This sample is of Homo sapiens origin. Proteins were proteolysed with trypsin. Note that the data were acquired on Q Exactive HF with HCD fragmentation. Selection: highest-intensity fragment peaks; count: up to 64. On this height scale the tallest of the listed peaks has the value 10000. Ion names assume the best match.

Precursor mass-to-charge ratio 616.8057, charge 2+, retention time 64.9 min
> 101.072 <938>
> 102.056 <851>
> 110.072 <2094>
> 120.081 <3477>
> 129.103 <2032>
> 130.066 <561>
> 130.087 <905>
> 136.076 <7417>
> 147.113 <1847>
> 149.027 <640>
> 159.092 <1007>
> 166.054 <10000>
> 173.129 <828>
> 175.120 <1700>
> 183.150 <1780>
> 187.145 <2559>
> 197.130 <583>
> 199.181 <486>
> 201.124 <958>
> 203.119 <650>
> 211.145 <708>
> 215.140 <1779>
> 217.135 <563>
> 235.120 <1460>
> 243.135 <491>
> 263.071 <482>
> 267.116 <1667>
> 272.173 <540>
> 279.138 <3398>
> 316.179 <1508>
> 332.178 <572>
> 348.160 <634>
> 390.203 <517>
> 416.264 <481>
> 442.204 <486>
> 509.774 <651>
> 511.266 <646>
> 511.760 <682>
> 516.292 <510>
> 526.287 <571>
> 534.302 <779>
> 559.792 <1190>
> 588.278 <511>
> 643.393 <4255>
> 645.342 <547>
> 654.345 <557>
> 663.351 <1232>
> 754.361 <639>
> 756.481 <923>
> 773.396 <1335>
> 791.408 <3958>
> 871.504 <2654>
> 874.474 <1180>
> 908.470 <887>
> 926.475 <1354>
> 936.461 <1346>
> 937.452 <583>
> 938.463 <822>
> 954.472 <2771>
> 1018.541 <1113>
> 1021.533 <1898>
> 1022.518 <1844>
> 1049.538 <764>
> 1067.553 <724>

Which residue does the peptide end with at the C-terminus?
M (methionine).

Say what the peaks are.
y1 +M[Oxidation] 166.054 | y2 +L 279.138 | y3 +Y 442.204 | b2 +HP 235.120 | b5 +VSL 534.302 | b6 +E 663.351 | b6^2+ 332.178 | b7 +Q 791.408 | b8 +Y 954.472 | b9 +L 1067.553 | y2-CH4SO 215.140 | b3-H2O 316.179 | b5-H2O 516.292 | b6-H2O 645.342 | b7-H2O 773.396 | b8-H2O 936.461 | b8-NH3 937.452 | b9-H2O 1049.538 | a8 926.475 | int SL-CO 173.129 | int PV 197.130 | int SL 201.124 | int LE 243.135 | int PVSLE 526.287 | int PVSLEQ 654.345 | imm. Q 101.072 | imm. E 102.056 | imm. H 110.072 | imm. Y 136.076

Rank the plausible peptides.
1. HPVSLEQYLM[Oxidation]	confident

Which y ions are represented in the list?
y1, y2 and y3.

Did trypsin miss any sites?
None.

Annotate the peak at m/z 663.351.
It is b6 at m/z 663.351: the first 6 residues (HPVSLE), charge 1+.